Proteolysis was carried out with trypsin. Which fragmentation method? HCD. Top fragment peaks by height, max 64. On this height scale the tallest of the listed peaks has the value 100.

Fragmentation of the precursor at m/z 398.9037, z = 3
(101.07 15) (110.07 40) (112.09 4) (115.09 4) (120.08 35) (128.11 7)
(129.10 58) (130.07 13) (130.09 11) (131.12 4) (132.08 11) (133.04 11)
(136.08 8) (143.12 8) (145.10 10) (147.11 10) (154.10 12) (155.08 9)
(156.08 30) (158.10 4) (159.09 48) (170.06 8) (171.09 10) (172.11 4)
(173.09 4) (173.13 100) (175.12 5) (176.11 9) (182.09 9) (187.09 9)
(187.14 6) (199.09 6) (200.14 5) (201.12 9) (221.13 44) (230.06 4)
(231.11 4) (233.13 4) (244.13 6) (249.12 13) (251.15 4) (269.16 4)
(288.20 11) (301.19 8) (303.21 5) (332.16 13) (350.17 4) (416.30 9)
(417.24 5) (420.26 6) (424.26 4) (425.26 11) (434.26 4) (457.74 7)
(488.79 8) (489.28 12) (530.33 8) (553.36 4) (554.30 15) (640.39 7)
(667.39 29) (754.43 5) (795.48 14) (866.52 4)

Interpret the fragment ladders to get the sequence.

The 3+ precursor ion, m/z 398.9037, has neutral mass 1193.689 Da.

y ladder (C-terminus first), start = water + proton (19.018):
y1 156.08: +137.06 = H
y2 269.16: +113.08 = L/I
y3 425.26: +156.10 = R
y4 554.30: +129.04 = E
y5 667.39: +113.09 = L/I
y6 795.48: +128.09 = K
y7 866.52: +71.04 = A
The last y ion falls 328.18 short of MH+, which corresponds to a gap (residues unknown)

These steps get as far as {328.18}AKLERLH, leaving the gaps open. L stands for leucine or isoleucine, which have the same mass.

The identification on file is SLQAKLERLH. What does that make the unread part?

328.18 = SLQ (calculated 328.175)
Peptide mass: 1193.688 Da (calculated).

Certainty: high, 99%
Fragment annotation: y1+ (156.08), y2+ (269.16), y3+ (425.26), y4+ (554.30), y5+ (667.39), y6+ (795.48), y7+ (866.52), b2+ (201.12), y2-H2O+ (251.15), y8-H2O++ (488.79), y8-NH3++ (489.28), a2+ (173.13), a3+ (301.19), immonium Q (101.07), immonium H (110.07), immonium R-NH3 (112.09)